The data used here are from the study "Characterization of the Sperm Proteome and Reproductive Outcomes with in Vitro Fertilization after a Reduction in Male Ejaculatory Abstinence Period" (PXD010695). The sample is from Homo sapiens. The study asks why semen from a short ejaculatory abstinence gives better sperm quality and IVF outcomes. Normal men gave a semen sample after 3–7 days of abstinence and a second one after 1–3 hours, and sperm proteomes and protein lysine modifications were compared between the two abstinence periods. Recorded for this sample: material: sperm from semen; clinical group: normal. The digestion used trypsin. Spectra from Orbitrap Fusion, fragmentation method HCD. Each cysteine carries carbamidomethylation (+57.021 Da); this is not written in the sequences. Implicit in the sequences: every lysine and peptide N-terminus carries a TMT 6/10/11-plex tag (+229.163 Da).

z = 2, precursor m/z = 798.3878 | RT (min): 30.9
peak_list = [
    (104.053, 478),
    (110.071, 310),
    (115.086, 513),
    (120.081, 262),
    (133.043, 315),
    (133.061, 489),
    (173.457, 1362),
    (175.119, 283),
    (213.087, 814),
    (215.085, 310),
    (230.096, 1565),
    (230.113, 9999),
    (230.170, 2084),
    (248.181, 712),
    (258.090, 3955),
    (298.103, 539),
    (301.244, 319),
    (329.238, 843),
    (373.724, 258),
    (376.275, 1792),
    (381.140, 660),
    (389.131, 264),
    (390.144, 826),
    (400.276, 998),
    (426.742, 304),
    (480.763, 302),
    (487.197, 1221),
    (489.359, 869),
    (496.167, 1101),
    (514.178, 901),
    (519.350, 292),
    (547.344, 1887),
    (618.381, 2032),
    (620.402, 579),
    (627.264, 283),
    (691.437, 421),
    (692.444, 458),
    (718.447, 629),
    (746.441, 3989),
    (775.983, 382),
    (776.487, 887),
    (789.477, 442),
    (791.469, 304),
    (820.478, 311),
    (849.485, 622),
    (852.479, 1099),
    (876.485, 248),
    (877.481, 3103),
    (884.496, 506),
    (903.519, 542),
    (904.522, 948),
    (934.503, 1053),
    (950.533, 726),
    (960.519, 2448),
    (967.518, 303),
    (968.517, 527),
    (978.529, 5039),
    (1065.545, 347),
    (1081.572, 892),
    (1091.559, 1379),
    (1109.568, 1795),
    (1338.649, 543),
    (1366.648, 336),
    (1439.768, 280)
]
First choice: VAFAQMTMPCPN
How sure: very likely, 90%
Other contenders: none
Molecular formula: C66[13C]4H111N16[15N]O19S3
Calculated mass: 1594.7509 Da
Cleavages seen: 11 of 11
From protein: ATP-binding cassette sub-family F member 3 (ABCF3, Q9NUQ8)
Measured neutral mass: 1594.761 Da
Peak annotations:
y1 +N: 133.06
y2 +P: 230.11
y3 +C: 390.14
y4 +P: 487.20
b1 +V: 329.24
b2 +A: 400.28
b3 +F: 547.34
b4 +A: 618.38
b5 +Q: 746.44
b6 +M: 877.48
b7 +T: 978.53
b8 +M: 1109.57
b10 +PC: 1366.65
y2-NH3: 213.09
b7-H2O: 960.52
b8-H2O: 1091.56
a1: 301.24
a3: 519.35
a5: 718.45
a6: 849.49
a7: 950.53
a8: 1081.57
a10: 1338.65
PC-CO internal: 230.10
PC internal: 258.09
MPC internal: 389.13
M immonium: 104.05
F immonium: 120.08
C(cam) immonium: 133.04
tag ion: 230.17